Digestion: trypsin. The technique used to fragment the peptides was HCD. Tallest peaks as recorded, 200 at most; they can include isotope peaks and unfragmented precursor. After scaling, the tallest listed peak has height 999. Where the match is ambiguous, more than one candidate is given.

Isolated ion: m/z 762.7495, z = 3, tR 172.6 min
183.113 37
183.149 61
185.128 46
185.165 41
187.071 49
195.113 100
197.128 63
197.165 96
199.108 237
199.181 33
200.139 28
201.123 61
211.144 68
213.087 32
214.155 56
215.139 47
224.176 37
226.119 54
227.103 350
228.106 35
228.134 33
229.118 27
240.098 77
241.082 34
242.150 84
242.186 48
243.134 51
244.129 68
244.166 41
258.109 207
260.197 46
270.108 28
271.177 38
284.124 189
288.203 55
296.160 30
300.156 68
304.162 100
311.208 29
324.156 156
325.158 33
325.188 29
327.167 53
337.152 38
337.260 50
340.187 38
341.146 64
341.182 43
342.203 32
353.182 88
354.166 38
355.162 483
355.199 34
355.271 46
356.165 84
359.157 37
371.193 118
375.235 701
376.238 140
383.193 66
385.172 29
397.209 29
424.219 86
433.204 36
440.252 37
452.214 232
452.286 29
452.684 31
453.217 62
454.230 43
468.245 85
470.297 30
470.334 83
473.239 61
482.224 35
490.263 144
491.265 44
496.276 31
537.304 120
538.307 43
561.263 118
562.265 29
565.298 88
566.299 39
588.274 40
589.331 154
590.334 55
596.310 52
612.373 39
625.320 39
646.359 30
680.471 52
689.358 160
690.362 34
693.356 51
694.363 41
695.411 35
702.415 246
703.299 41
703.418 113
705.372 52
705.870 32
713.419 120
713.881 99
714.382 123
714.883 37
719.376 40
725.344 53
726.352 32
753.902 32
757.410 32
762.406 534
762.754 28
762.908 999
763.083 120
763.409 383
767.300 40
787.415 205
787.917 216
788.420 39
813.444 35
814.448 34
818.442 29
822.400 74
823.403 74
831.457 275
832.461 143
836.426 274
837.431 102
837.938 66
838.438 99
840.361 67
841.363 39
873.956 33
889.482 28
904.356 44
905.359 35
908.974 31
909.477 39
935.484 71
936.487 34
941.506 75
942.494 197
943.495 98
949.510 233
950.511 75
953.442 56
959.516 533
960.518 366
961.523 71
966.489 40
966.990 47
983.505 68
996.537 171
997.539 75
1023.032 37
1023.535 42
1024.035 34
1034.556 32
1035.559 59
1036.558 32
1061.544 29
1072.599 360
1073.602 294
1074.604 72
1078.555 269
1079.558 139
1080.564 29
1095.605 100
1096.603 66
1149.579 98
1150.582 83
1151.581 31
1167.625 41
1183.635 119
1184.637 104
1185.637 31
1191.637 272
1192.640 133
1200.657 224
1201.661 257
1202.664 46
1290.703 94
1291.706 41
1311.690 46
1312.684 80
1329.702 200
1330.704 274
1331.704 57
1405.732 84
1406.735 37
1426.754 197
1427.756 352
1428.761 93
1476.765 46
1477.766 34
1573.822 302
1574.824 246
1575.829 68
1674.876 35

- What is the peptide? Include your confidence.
  KLIDAATPADVLELFKQEER (secure)

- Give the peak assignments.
  y2 at 304.162; y3 at 433.204; y4 at 561.263; y5 at 689.358; y6 at 836.426; y7 at 949.510; y8 at 1078.555; y9 at 1191.637; y10 at 1290.703; y11 at 1405.732; y12 at 1476.765; y13 at 1573.822; y13++ at 787.415; y14 at 1674.876; y16++ at 908.974; y17++ at 966.489; y18++ at 1023.032; b2 at 242.186; b3 at 355.271; b4 at 470.297; b6 at 612.373; b7 at 713.419; b10 at 996.537; b11 at 1095.605; b2-H2O at 224.176; b3-H2O at 337.260; b4-H2O at 452.286; b7-H2O at 695.411; b10-NH3++ at 490.263; precursor+++ at 762.754; int AAT-H2O at 226.119; int AAT at 244.129; int DAA at 258.109; int PAD at 284.124; int IDA at 300.156; int AATP at 341.182; int LID at 342.203; int DAAT at 359.157; int IDAA at 371.193; int PADV at 383.193; int TPAD at 385.172; int PADVL at 496.276; int PADVLE at 625.320; y4 isotope at 562.265; y5 isotope at 690.362; y13++ isotope at 787.917; y13++ 2nd isotope at 788.420; y6 isotope at 837.431; y6 2nd isotope at 838.438; y16++ isotope at 909.477; y7 isotope at 950.511; y17++ isotope at 966.990; b10 isotope at 997.539; y18++ isotope at 1023.535; y18++ 2nd isotope at 1024.035; y8 isotope at 1079.558; y8 2nd isotope at 1080.564; b11 isotope at 1096.603; y9 isotope at 1192.640; y10 isotope at 1291.706; y11 isotope at 1406.735; y12 isotope at 1477.766; y13 isotope at 1574.824; y13 2nd isotope at 1575.829

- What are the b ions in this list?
  b2, b3, b4, b6, b7, b10 and b11.

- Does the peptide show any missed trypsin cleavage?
  The chain stayed uncut after K1 and K16, which makes 2.